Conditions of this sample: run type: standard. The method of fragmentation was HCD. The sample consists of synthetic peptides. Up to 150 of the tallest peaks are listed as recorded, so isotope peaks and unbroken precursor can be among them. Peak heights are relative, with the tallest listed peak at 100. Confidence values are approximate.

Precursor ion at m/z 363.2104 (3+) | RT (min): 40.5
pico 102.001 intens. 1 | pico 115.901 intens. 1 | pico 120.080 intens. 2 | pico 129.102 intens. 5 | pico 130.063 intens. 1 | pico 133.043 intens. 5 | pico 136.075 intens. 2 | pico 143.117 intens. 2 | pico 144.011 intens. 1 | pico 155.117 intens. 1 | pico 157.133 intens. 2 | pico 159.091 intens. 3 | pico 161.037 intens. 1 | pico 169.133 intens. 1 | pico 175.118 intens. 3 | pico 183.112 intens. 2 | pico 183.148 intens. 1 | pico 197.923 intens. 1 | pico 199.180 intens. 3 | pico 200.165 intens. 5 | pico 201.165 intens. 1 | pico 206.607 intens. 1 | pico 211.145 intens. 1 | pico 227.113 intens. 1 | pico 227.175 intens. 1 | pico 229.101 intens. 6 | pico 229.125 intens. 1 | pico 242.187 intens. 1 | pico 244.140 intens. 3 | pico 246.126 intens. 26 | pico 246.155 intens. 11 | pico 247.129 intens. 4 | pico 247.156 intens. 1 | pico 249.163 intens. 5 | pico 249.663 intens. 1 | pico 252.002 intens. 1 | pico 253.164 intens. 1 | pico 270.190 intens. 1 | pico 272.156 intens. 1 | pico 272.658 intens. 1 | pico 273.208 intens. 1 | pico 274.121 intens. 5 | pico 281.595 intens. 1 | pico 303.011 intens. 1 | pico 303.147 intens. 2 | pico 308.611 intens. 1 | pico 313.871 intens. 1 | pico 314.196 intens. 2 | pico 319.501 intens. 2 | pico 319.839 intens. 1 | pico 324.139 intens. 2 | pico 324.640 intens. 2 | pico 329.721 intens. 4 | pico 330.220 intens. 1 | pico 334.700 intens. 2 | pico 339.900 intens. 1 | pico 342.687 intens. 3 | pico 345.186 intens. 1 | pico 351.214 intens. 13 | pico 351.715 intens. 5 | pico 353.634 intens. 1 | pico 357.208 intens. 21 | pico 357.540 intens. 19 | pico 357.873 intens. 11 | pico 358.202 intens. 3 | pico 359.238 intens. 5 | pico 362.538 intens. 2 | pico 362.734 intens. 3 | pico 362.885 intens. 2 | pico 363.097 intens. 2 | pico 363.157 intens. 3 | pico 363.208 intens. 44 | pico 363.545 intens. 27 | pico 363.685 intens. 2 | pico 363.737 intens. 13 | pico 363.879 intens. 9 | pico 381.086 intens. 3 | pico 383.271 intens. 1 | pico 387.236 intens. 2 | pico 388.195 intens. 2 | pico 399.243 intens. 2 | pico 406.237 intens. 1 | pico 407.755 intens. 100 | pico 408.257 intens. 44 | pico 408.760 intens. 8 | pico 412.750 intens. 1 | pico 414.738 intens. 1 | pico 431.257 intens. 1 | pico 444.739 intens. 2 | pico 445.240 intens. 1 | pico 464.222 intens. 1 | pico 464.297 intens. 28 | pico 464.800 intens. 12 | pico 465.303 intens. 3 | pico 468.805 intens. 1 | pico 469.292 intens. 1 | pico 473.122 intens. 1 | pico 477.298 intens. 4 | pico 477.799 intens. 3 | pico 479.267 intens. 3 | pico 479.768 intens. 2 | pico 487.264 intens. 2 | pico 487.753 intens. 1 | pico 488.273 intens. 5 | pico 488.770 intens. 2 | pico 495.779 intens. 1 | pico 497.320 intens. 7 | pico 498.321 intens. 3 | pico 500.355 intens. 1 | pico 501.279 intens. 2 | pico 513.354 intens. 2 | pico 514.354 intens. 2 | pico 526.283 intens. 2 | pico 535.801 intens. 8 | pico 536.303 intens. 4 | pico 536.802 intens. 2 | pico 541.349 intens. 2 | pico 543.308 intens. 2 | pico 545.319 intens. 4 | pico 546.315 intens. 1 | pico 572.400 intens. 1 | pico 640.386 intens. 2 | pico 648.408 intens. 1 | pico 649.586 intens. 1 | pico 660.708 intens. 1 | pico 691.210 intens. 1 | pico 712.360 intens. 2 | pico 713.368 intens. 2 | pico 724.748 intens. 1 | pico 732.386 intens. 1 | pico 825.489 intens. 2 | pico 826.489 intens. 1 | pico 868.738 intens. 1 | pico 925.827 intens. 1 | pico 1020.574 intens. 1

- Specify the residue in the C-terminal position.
  Arginine (R)

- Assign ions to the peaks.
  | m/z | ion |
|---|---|
| 133.04 | a1 |
| 159.09 | W immonium |
| 175.12 | y1 |
| 199.18 | IL-CO internal |
| 227.18 | IL internal |
| 229.13 | y2-NH3 |
| 246.13 | a2 |
| 246.16 | y2 |
| 247.13 | a2 isotope |
| 247.16 | y2 isotope |
| 270.19 | LR internal |
| 272.16 | b4^2+ |
| 274.12 | b2 |
| 351.21 | y5^2+ |
| 351.72 | y5^2+ isotope |
| 357.21 | prec-H2O^3+ |
| 357.54 | prec-H2O^3+ isotope |
| 357.87 | prec-H2O^3+ 2nd isotope |
| 359.24 | y3 |
| 363.21 | prec^3+ |
| 363.55 | prec^3+ isotope |
| 363.88 | prec^3+ 2nd isotope |
| 399.24 | y6-NH3^2+ |
| 407.76 | y6^2+ |
| 408.26 | y6^2+ isotope |
| 408.76 | y6^2+ 2nd isotope |
| 464.30 | y7^2+ |
| 464.80 | y7^2+ isotope |
| 465.30 | y7^2+ 2nd isotope |
| 526.28 | b4-NH3 |
| 543.31 | b4 |
| 545.32 | y4 |
| 712.36 | b5-NH3 |
| 713.37 | b5-NH3 isotope |

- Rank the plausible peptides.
  C[Carbamidomethyl]ILRWLAR
ID confidence: 99%